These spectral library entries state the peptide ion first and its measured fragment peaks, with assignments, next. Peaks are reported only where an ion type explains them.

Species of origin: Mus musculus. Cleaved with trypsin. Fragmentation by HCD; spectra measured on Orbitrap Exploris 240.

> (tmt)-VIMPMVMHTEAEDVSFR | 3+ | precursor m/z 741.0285
110.070;100 immonium H / 120.079;11 immonium F / 158.090;6 y1-NH3 / 175.116;21 y1 / 229.097;6 internal MP
230.166;18 tag ion / 239.110;6 internal HT / 269.102;11 internal MH / 301.239;8 a1 / 305.156;6 y2-NH3
329.233;19 b1 / 409.213;6 y3 / 442.316;38 b2 / 508.280;35 y4 / 545.359;6 a3
573.354;96 b3 / 586.758;9 y10-H2O++ / 623.305;9 y5 / 670.406;7 b4 / 752.342;6 y6
773.449;14 a5 / 801.443;73 b5 / 823.380;22 y7 / 872.516;12 a6 / 900.510;39 b6
952.419;22 y8 / 1031.548;21 b7 / 1053.466;48 y9 / 1172.510;6 y10-H2O / 1190.522;21 y10
1321.560;10 y11
P(correct): 99%

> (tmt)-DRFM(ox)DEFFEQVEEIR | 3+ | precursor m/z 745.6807
120.079;100 immonium F / 175.116;40 y1 / 230.166;30 tag ion / 251.149;12 b2++ / 288.198;37 y2
417.238;11 y3 / 455.711;9 b5++ / 631.333;13 b3-NH3 / 645.345;20 y5 / 724.346;21 prec-CH4SO+++
724.681;41 prec-CH4SO+++ isotope / 756.379;16 y6-NH3 / 846.415;14 b5-CH4SO / 902.440;25 y7 / 975.460;9 b6-CH4SO
1049.505;14 y8
P(correct): 99%

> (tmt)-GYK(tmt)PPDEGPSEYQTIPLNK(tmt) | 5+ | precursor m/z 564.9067
136.074;50 immonium Y / 183.146;27 internal IP-CO / 211.141;8 internal IP / 213.084;5 internal PD / 230.167;32 tag ion
292.125;7 internal YQ / 310.135;7 internal PPD / 314.130;5 internal PSE / 350.726;24 y4++ / 376.270;20 y1
404.254;57 b3++ / 473.285;6 y2-NH3 / 490.311;67 y2 / 558.818;76 b6++ / 603.393;33 y3
623.338;38 b7++ / 642.844;7 b8-H2O++ / 651.848;68 b8++ / 700.444;100 y4 / 734.883;18 b10-H2O++
743.888;19 b10++ / 799.403;19 b11-H2O++ / 807.500;12 b3 / 808.408;58 b11++ / 889.939;11 b12++
P(correct): 99%

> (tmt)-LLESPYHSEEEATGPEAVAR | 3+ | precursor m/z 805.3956
110.070;100 immonium H / 175.116;12 y1 / 225.095;7 internal HS / 230.167;11 tag ion / 298.136;4 internal PEA
315.254;4 a1 / 343.249;10 b1 / 416.255;10 y4 / 456.332;12 b2 / 535.289;10 b7++
569.800;7 b8-H2O++ / 578.805;9 b8++ / 585.372;29 b3 / 634.321;5 b9-H2O++ / 642.348;8 y6
643.321;6 b9++ / 644.407;5 a4 / 654.392;13 b4-H2O / 672.403;45 b4 / 699.368;17 y7
707.843;7 b10++ / 732.826;3 y14-H2O++ / 751.443;4 b5-H2O / 769.453;6 b5 / 772.365;6 b11++
800.412;18 y8 / 871.448;19 y9 / 904.519;25 a6 / 932.514;47 b6 / 1000.490;13 y10
1111.518;5 y11-H2O / 1129.529;13 y11 / 1258.570;13 y12 / 1327.587;3 y13-H2O / 1345.599;23 y13
1482.658;3 y14
P(correct): 99%

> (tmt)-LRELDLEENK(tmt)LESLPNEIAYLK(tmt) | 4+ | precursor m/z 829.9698
136.074;27 immonium Y / 212.100;26 internal PN / 230.166;30 tag ion / 341.140;31 internal PNE / 376.270;69 y1
428.752;29 b5++ / 489.352;63 y2 / 647.697;31 b12+++ / 652.413;69 y3 / 676.706;36 b13+++
714.399;14 b14+++ / 714.734;22 b14+++ isotope / 723.448;100 y4 / 784.764;13 b16+++ / 827.777;11 b17+++
836.535;18 y5 / 856.494;23 b5 / 906.519;12 b11++ / 971.039;34 b12++ / 1005.550;25 b13-H2O++
1014.556;42 b13++ / 1062.088;10 b14-H2O++ / 1062.589;16 y7-NH3 / 1071.097;32 b14++ / 1176.648;21 b16++
1241.163;17 b17++
P(correct): 99%